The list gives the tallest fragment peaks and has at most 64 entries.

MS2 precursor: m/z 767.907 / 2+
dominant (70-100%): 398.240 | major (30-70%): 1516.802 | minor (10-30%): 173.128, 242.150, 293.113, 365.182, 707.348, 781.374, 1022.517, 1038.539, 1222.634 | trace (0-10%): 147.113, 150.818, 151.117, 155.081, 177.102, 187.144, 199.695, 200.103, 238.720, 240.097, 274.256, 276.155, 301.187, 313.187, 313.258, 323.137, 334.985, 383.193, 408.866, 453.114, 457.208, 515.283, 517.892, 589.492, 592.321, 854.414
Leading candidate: QALSLQLFQTEEK
Confidence: 0.99
Competing matches: -
PTMs: none; Elemental formula: C68H111N17O23; Theoretical neutral mass: 1533.8039 Da; Intensity explained: 19%; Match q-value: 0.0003; Protein: Zinc finger CCCH-type with G patch domain-containing protein (Zgpat, Q8VDM1); Location: 433-445; Organism: Mus musculus; Order not shown by the fragments: Q1-A2, S4-L5, Q6-L7, F8-E11
Peak identities: y1 at 147.113, y2 at 276.155, y6 at 781.374, y8 at 1022.517, y10 at 1222.634, b2 at 200.103, b3 at 313.187, b4-NH3 at 383.193

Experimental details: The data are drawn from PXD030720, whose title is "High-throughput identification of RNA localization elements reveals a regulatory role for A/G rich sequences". The sample is from Mus musculus. Desthiobiotinylated in vitro transcribed RNA probes on streptavidin beads incubated with differentiated CAD or N2a cell lysate; eluates TCA-precipitated, microwave-assisted trypsin digestion; nanoAcquity UPLC with Q Exactive, HCD; MaxQuant label-free. Recorded for this sample: material: RNA pull-down eluate from differentiated neuronal cell lysate; extract: desthiobiotinylated RNA affinity purification. The digestion used trypsin. Note that the instrument was Q Exactive HF. Where isotope peaks gave a fragment's charge, it was converted to its singly charged m/z.